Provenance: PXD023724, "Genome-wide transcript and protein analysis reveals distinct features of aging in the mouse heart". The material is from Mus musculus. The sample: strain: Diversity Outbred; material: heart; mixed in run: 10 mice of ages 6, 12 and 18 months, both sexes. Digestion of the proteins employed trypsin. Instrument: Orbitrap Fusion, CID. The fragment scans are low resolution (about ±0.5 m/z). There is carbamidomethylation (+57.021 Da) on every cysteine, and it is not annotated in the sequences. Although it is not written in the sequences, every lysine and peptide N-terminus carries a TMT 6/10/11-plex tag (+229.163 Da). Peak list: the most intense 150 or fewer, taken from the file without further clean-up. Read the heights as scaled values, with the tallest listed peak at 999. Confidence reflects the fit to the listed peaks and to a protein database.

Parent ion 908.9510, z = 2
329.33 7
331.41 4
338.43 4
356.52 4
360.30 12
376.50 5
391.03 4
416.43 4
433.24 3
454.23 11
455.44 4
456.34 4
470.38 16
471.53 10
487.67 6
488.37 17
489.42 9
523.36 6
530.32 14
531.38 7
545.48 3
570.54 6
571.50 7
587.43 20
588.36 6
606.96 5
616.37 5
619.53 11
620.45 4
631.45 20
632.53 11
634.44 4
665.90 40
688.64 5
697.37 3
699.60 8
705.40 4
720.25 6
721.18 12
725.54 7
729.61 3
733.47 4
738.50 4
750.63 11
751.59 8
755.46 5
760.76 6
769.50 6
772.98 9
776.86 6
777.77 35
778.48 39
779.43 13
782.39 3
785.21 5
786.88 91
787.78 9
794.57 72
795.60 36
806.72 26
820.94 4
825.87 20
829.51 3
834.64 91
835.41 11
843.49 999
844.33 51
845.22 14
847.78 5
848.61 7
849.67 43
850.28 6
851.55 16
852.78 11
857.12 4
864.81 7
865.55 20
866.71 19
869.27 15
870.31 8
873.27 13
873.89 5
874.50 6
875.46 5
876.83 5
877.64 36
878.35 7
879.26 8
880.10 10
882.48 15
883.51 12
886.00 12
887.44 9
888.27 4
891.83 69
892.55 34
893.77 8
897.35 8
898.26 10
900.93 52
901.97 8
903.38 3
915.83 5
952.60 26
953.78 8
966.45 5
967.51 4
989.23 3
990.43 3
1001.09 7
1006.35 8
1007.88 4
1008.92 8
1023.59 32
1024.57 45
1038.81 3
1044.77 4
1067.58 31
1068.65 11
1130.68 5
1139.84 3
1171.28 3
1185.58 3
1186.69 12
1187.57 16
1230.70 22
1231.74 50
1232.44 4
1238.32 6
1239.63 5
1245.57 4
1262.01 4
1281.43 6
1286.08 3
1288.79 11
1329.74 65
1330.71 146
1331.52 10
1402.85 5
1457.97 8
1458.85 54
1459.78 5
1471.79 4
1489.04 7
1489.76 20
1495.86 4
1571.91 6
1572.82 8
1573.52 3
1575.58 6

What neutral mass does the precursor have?
Applying (m/z − 1.00728) × 2 yields 1815.887 Da.

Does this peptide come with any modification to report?
Modifications to report: none.

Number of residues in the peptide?
The peptide is 14 residues long.

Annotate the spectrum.
1023.59 y9; 794.57 b5; 952.60 b7 +GT; 1067.58 b8 +D; 1230.70 b9 +Y; 1329.74 b10 +V; 834.64 b6-NH3; 795.60 b5 isotope; 953.78 b7 isotope; 1068.65 b8 isotope

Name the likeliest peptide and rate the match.
1. VSNTYGTDYVQNLN, 99%

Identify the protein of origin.
NADH-ubiquinone oxidoreductase chain 4L (Mtnd4l, P03903), residues 81 to 94; number of other genes with the same peptide: 1.

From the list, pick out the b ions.
b5, b7, b8, b9 and b10.

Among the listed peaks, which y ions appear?
y9.

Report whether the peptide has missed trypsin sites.
Zero.